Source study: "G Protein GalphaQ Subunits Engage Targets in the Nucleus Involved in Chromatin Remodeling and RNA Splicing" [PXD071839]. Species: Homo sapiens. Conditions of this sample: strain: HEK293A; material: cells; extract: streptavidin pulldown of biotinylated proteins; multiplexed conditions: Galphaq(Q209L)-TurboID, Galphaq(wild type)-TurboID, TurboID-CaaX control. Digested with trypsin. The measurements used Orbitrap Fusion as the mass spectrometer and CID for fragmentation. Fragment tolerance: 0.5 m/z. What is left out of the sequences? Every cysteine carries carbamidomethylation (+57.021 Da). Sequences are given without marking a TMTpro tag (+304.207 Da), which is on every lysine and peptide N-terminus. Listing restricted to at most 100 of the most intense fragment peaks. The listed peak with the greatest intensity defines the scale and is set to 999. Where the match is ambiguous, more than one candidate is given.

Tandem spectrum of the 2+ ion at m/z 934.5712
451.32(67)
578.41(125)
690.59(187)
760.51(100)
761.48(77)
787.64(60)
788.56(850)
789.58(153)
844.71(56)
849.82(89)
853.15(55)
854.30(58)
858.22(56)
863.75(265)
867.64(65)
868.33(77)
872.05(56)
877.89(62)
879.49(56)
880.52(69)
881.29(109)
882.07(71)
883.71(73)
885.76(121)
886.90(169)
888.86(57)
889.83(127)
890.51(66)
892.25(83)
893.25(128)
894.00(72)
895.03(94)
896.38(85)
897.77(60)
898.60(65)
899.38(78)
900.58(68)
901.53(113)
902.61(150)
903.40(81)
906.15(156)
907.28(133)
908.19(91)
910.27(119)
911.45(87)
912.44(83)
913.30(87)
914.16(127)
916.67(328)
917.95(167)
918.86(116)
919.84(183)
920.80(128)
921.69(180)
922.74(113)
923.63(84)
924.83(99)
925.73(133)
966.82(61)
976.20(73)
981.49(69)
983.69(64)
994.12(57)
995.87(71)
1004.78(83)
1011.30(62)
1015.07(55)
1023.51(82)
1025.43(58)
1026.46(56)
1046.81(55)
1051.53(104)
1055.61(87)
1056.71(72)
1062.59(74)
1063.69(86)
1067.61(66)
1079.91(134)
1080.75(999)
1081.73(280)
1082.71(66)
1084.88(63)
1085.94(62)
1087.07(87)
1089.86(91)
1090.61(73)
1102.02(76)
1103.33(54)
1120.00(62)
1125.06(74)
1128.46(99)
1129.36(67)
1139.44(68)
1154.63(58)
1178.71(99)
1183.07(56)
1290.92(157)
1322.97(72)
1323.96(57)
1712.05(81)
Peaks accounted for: 451.32 y1 | 578.41 b2 | 690.59 y4 | 760.51 a4 | 788.56 b4 | 789.58 y5 | 867.64 b5-H2O | 925.73 p-H2O++ | 983.69 y7 | 1080.75 y8 | 1081.73 y8 13C | 1178.71 b8 | 1290.92 y10
Match: SWPIPPPVPAAK, 0.99
Molecular formula: C78[13C]14H144N16[15N]4O20
Monoisotopic mass: 1867.1217 Da
Cleavages seen: 6 of 11
Protein match: C2 domain-containing protein 2 (C2CD2, Q9Y426)
Protein positions: 392-403
Protein's organism: Homo sapiens
Observed mass: 1867.128 Da